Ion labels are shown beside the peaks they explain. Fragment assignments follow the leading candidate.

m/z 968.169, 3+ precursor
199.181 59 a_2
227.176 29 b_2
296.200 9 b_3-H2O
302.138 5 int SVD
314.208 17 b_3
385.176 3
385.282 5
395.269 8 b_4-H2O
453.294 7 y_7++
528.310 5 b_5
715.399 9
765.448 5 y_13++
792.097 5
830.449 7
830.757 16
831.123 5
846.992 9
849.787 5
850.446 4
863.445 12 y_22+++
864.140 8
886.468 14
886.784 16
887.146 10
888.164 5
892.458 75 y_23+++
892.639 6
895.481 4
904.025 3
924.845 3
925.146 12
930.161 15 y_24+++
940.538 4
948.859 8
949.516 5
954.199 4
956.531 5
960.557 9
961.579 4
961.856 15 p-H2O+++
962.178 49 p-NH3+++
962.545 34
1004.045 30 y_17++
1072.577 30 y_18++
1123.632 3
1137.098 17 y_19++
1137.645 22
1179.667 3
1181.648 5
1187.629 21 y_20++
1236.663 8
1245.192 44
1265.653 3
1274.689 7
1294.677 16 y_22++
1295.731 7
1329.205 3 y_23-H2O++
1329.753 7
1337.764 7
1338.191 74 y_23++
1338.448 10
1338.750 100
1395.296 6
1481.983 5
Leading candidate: LISVDTEHSNIYLQNGPDRIGRLYK via the M+1 peak
Conf.: fairly high
Modifications: none
Chemical formula: C128H205N37O40
Cleavages seen: 9 of 24
Protein: Ceruloplasmin (CP, P00450)
Species: Homo sapiens
Neutral mass: 2901.485 Da (M+1 peak)
Order not fixed by the main ion series: V4-D5, S9-Y12, L13-D18, R19-K25

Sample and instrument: In terms of species, the sample is from Homo sapiens. Enzyme used for proteolysis: trypsin. Ion dissociation was performed by HCD.